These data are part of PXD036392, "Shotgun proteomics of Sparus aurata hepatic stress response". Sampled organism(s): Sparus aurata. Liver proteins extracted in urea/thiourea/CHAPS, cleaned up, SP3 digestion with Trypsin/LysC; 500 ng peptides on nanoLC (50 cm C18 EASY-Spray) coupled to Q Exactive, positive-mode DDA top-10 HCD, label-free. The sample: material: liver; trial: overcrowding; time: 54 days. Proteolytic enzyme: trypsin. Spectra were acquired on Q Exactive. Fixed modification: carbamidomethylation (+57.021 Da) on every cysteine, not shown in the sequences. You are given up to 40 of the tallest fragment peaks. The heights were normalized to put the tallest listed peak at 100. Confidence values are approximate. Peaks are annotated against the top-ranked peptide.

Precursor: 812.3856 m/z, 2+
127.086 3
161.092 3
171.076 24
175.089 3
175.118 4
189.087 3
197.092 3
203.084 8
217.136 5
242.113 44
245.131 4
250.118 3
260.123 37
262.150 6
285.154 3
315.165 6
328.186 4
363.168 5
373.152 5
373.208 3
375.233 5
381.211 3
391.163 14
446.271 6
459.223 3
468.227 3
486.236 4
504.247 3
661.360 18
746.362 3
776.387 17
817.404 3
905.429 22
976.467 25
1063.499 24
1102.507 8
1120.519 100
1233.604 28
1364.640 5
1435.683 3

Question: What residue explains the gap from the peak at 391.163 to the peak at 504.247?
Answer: The spacing of 113.084 matches leucine or isoleucine (L/I), whose residue mass is 113.084.

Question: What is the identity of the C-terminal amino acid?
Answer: Arginine, R.

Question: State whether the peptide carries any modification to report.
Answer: No, none.

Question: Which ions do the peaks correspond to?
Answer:
175.118  y1 +R
262.150  y2 +S
375.233  y3 +L
446.271  y4 +A
661.360  y6 +NT
776.387  y7 +D
905.429  y8 +E
976.467  y9 +A
1063.499  y10 +S
1120.519  y11 +G
1233.604  y12 +L
1364.640  y13 +M
1435.683  y14 +A
189.087  b2 +ST
260.123  b3 +A
391.163  b4 +M
504.247  b5 +L
1102.507  y11-H2O
171.076  b2-H2O
242.113  b3-H2O
373.152  b4-H2O
486.236  b5-H2O
161.092  a2
363.168  a4
175.089  internal AM-CO
203.084  internal AM
217.136  internal ML-CO
245.131  internal ML
373.208  internal TALS

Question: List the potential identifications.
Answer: STAMLGSAEDNTALSR 99%